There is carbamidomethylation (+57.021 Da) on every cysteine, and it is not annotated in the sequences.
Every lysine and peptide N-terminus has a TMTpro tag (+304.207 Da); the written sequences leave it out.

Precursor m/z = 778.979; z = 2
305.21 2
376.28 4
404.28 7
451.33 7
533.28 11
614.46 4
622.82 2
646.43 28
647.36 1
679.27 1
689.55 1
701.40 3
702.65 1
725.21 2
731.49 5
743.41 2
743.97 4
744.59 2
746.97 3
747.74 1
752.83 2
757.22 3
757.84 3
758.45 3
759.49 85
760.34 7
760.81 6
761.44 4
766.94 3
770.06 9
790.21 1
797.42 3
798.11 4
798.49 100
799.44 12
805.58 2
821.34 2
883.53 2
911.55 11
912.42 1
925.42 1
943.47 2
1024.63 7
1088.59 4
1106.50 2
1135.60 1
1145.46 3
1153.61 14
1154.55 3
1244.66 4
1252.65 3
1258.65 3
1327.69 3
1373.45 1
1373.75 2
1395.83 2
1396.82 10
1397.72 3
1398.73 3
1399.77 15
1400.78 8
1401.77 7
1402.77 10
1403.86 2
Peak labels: y1 +K 451.33; y2 +Y 614.46; y3 +S 701.40; y4 +P 798.49; y5 +I 911.55; y6 +L 1024.63; y7 +E 1153.61; b1 +V 404.28; b2 +E 533.28; b3 +L 646.43; b4 +I 759.49; b6 +PS 943.47; b7 +Y 1106.50; b7-H2O 1088.59; a1 376.28; a4 731.49; precursor-H2O 2+ 770.06; b3 isotope 647.36; b4 isotope 760.34; y4 isotope 799.44; y5 isotope 912.42; y7 isotope 1154.55
Rank 1: VELIPSYK (0.99)
Theoretical neutral mass: 1555.9471 Da; Intensity explained: 70%

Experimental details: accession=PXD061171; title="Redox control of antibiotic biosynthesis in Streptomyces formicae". In terms of species, the sample is from Streptomyces formicae. Conditions of this sample: material: whole-cell biomass; medium: SFM agar; time: 5 days growth. The digest was prepared with trypsin. These are CID spectra acquired on Orbitrap Eclipse. Fragment tolerance: 0.5 m/z.